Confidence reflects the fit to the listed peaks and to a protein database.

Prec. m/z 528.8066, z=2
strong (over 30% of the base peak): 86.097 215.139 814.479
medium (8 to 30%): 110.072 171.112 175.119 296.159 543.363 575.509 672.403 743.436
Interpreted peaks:
175.119: y1+
543.363: y5+
672.403: y6+
743.436: y7+
814.479: y8+
296.159: b3-H2O+
215.139: a2+
86.097: Imm-L/I
Candidate peptides:
- ELAAEAIALR 99%
Chemical formula: C46H81N13O15
Cleavages seen: 5 of 9
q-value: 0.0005
Precursor neutral mass: 1055.599 Da

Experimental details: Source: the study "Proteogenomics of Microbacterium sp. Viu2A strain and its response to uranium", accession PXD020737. The sample originates from Microbacterium sp. Experimental condition: strain: Viu2A. Digestion of the proteins employed trypsin. Spectrometer: Q Exactive HF.